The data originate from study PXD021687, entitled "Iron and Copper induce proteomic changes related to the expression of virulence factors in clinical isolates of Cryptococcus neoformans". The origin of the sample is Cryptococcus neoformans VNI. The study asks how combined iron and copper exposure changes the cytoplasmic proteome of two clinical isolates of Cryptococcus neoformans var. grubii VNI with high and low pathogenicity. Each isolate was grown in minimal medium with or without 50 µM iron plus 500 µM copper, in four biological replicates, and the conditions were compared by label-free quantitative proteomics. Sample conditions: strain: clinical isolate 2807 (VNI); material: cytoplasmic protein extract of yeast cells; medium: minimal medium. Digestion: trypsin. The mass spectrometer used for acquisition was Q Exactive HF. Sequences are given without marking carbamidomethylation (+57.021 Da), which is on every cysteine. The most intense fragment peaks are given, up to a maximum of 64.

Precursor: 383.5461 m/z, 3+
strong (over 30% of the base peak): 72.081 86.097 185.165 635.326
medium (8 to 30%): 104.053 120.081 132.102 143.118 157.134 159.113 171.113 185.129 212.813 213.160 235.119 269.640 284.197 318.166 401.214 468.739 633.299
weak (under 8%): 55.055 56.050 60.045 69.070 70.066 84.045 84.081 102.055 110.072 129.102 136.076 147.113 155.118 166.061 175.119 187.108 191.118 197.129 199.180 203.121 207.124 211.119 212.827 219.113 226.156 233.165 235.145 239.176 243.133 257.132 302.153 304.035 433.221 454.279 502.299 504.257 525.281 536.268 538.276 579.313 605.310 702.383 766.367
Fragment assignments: 70.066 [P immonium], 72.081 [V immonium], 84.045 [E-H2O immonium], 86.097 [L/I immonium], 102.055 [E immonium], 104.053 [M immonium], 110.072 [H immonium], 143.118 [internal AV-CO], 157.134 [internal LA-CO], 171.113 [internal AV], 175.119 [y1], 185.129 [internal LA], 185.165 [a2], 207.124 [internal PH-CO], 213.160 [b2], 235.119 [internal PH], 269.640 [y4²⁺], 284.197 [b3], 302.153 [internal AVM], 318.166 [y5²⁺], 401.214 [y3], 433.221 [y7²⁺], 468.739 [y8²⁺], 525.281 [y9²⁺], 538.276 [y4], 635.326 [y5], 766.367 [y6]
First choice: VLAVMPHPER
Certainty: 99%
Not ruled out: none found
Modified residues: none | Formula: C51H85N15O13S | Precursor error: -0.6 ppm | Bond coverage: 8 of 9 | From protein: Phosphoribosylformylglycinamidine synthase (CNAG_04192, J9VWG3) | Measured neutral mass: 1147.616 Da | Residues the ladder does not order: P8-E9